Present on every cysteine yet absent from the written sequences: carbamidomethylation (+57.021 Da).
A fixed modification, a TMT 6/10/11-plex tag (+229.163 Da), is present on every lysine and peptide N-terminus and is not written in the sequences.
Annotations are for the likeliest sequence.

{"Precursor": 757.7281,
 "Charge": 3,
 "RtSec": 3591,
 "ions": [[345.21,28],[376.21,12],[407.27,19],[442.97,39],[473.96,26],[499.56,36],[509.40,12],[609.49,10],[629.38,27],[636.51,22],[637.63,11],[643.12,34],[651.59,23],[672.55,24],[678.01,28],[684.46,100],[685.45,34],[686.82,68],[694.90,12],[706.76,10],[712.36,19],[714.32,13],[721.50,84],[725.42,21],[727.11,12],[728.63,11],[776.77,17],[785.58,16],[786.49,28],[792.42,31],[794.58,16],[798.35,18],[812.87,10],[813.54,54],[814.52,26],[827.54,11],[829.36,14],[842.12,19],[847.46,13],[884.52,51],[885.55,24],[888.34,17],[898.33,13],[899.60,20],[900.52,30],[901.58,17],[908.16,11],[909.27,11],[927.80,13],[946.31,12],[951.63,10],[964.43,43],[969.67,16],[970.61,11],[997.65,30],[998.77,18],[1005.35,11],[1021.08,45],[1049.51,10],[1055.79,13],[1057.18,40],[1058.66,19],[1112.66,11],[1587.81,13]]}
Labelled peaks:
y3	345.21
y7 2+ or b6 2+	407.27
b7 2+	442.97
b8 2+	499.56
b4	629.38
b11 2+	643.12
y6	684.46
y6 isotope	685.45
b12 2+	686.82
b5-NH3	725.42
b14-H2O 2+ or a6	785.58
b14 2+	794.58
b6 or y7	813.54
b7	884.52
b7 isotope	885.55
b16 2+	899.60
y8	900.52
y8 isotope	901.58
b17 2+	964.43
a8	969.67
b8	997.65
b8 isotope	998.77
b9	1112.66
b14	1587.81
Match: AQAELAALDDGSSEPLELGR, very strong, 99%
Molecular formula: C93[13C]4H160N25[15N]O36; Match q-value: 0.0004; Source protein: Uncharacterized protein (PECAL_4P07650, A0A8J2STS8); Taxon: Pelagomonas calceolata; Observed mass: 2270.162 Da

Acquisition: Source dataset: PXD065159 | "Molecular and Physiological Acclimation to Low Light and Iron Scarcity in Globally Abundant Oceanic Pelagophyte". The sample was taken from Pelagomonas calceolata. The sample: strain: CCMP1756; material: cells; medium: Aquil synthetic seawater; mixed conditions: iron replete, deplete and resupply at high and low light, day and night, plus pooled reference; fraction: 9. Enzyme: trypsin. How were the spectra acquired? On LTQ Orbitrap Velos, using CID. Low-resolution MS/MS; allow 0.5 m/z on fragment masses.